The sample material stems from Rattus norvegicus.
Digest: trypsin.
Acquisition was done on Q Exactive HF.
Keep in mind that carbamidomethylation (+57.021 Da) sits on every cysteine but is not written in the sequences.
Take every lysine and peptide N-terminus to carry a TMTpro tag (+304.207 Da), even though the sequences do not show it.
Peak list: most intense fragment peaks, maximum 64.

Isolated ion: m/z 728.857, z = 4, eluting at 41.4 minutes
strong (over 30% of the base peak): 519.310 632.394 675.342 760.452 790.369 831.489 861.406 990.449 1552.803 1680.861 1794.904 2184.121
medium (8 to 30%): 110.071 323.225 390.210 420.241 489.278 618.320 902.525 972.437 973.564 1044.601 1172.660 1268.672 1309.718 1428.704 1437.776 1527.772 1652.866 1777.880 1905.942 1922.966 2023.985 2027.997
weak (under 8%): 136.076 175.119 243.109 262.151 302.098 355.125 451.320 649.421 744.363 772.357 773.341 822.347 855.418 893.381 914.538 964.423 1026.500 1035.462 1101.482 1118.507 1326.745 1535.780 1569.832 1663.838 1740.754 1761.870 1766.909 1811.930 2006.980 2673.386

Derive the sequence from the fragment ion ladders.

The precursor at m/z 728.857 with charge 4+ has a neutral mass of 2911.399 Da.

Start at 19.018 (water plus a proton) and follow the y series from the C-terminus:
y1 175.119: +156.101 = R
y2 262.151: +87.032 = S
y3 390.210: +128.059 = Q
y4 489.278: +99.068 = V
y5 618.320: +129.042 = E
y6 675.342: +57.022 = G
y7 790.369: +115.027 = a gap consistent with D
y8 861.406: +71.037 = A
y9 990.449: +129.043 = E
y10 1118.507: +128.058 = Q
y ion 1740.754: +622.247 = a gap, not read here
Subtract the last y ion from the whole peptide (MH+): 1171.65 = a gap, not read here

b ions: N-terminus first, starting mass one proton (1.007):
b1 420.241: +419.234 = D with the terminal +304.21
b2 519.310: +99.069 = V
b3 632.394: +113.084 = L/I
b4 760.452: +128.058 = Q
b5 831.489: +71.037 = A
b6 902.525: +71.036 = A
b7 973.564: +71.039 = A
b8 1044.601: +71.037 = A
b9 1172.660: +128.059 = Q
b10 1309.718: +137.058 = H
b11 1437.776: +128.058 = Q
b12 1552.803: +115.027 = D
b13 1680.861: +128.058 = Q
b14 1794.904: +114.043 = N
b15 1922.966: +128.062 = Q

These singly charged ions give only part of the sequence: DVLQAAAAQHQDQNQEA<gap 115.027>GEVQSR. L = Leu or Ile.

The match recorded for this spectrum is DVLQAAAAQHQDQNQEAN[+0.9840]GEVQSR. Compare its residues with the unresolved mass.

115.027 = N[+0.9840] (calculated 115.027)
The whole peptide comes to 2911.398 Da, against 2911.399 measured.

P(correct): 99%
Fragment assignments: H immonium = 110.071 | y1 = 175.119 | internal QN = 243.109 | y2 = 262.151 | internal N[+0.9840]GE = 302.098 | y3 = 390.210 | b1 = 420.241 | y4 = 489.278 | b2 = 519.310 | y5 = 618.320 | b3 = 632.394 | y6 = 675.342 | b4 = 760.452 | y7-H2O = 772.357 | y7-NH3 = 773.341 | y7 = 790.369 | b5 = 831.489 | y8 = 861.406 | b6 = 902.525 | y9-H2O = 972.437 | b7 = 973.564 | y9 = 990.449 | b16(2+) = 1026.500 | b8 = 1044.601 | y10-NH3 = 1101.482 | y10 = 1118.507 | b9 = 1172.660 | b10 = 1309.718 | b11 = 1437.776 | b12-NH3 = 1535.780 | b12 = 1552.803 | a13 = 1652.866 | b13-NH3 = 1663.838 | b13 = 1680.861 | y15 = 1740.754 | a14 = 1766.909 | b14-NH3 = 1777.880 | b14 = 1794.904 | b15-NH3 = 1905.942 | b15 = 1922.966